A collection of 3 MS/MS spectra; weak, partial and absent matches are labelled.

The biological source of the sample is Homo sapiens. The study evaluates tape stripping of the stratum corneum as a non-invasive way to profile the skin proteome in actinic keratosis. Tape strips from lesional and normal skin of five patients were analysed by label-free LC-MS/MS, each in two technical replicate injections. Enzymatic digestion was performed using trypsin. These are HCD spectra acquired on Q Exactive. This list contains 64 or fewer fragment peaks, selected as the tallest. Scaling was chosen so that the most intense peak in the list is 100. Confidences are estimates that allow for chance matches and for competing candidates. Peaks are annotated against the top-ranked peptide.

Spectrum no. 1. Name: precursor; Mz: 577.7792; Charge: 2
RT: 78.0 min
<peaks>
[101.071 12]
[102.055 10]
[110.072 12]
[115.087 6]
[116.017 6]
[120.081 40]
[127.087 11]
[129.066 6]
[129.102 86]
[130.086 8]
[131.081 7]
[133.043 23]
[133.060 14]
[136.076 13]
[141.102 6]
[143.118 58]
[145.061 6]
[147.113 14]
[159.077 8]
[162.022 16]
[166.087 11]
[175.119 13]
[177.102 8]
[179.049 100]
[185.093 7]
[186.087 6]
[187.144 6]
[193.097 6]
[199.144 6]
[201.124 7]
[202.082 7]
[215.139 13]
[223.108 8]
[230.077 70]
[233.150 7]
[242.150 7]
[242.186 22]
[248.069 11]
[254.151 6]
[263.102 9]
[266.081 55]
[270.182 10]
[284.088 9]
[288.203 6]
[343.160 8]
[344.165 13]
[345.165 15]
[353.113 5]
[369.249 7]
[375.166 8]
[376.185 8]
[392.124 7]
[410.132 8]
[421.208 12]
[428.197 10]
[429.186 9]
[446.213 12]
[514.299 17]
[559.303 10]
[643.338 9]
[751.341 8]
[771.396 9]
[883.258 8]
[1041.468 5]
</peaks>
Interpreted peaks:
m/z 179.049: y1
m/z 266.081: y2
m/z 353.113: y3
m/z 410.132: y4
m/z 1041.468: y9
m/z 242.186: b2
m/z 248.069: y2-H2O
m/z 392.124: y4-H2O
m/z 376.185: DFL internal
m/z 101.071: immonium Q
m/z 120.081: immonium F
m/z 133.043: immonium C(cam)
Rank 1: IKDFLQGSSC(cam)
Posterior probability: 99%
Not ruled out: none in contention
Precursor error: +0.1 ppm | Matched intensity: 31% | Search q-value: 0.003 | Taxon: Homo sapiens

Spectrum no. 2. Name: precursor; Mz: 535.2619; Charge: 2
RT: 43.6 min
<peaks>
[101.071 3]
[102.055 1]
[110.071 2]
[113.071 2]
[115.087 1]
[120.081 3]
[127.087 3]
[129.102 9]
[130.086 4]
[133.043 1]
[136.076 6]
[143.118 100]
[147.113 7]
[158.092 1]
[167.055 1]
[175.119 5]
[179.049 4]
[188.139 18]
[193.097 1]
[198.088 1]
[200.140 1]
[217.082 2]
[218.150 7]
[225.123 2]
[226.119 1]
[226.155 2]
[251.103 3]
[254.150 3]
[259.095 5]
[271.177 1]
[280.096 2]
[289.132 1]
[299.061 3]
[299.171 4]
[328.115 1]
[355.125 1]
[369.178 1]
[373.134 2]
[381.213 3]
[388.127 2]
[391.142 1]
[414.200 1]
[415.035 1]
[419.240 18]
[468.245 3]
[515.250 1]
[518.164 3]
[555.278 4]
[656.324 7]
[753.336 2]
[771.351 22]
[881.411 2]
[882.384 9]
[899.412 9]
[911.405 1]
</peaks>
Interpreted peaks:
m/z 147.113: y1
m/z 218.150: y2
m/z 381.213: y3
m/z 468.245: y4
m/z 555.278: y5
m/z 656.324: y6
m/z 771.351: y7
m/z 899.412: y8
m/z 299.171: b2
m/z 414.200: b3
m/z 515.250: b4
m/z 129.102: y1-H2O
m/z 130.086: y1-NH3
m/z 200.140: y2-H2O
m/z 753.336: y7-H2O
m/z 882.384: y8-NH3
m/z 143.118: a1
m/z 271.177: a2
m/z 217.082: DT internal
m/z 251.103: SY internal
m/z 101.071: immonium Q
m/z 136.076: immonium Y
Rank 1: (cam)-LQDTSSYAK
Posterior probability: 90%
Not ruled out: none in contention
Precursor error: +0.5 ppm | Matched intensity: 68% | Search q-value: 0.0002 | Taxon: Homo sapiens

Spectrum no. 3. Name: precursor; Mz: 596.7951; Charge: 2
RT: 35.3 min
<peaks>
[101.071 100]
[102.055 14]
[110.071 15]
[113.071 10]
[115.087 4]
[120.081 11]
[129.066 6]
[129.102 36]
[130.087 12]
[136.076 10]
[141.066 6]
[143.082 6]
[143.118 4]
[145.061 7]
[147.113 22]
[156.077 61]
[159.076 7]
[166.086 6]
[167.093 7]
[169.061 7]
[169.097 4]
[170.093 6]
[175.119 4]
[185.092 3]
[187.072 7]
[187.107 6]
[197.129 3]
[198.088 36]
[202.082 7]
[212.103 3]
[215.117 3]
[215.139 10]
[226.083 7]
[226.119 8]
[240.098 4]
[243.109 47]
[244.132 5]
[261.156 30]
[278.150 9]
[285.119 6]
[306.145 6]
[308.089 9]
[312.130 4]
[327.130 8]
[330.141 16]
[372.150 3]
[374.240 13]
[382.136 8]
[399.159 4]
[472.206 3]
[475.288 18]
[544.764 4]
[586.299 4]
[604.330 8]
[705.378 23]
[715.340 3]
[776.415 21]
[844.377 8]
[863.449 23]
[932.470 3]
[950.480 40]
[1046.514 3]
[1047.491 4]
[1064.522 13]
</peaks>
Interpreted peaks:
m/z 147.113: y1
m/z 261.156: y2
m/z 374.240: y3
m/z 475.288: y4
m/z 604.330: y5
m/z 705.378: y6
m/z 776.415: y7
m/z 863.449: y8
m/z 950.480: y9
m/z 1064.522: y10
m/z 129.066: b1
m/z 243.109: b2
m/z 330.141: b3
m/z 129.102: y1-H2O
m/z 130.087: y1-NH3
m/z 244.132: y2-NH3
m/z 932.470: y9-H2O
m/z 1046.514: y10-H2O
m/z 1047.491: y10-NH3
m/z 226.083: b2-NH3
m/z 312.130: b3-H2O
m/z 399.159: b4-H2O
m/z 101.071: a1
m/z 215.117: a2
m/z 141.066: SA-H2O internal
m/z 159.076: SA internal
m/z 197.129: TI-H2O internal
m/z 202.082: NS internal
m/z 215.139: TI internal
m/z 102.055: immonium E
Rank 1: (cam)-ANSSATETINK
Posterior probability: 70%
Not ruled out: none in contention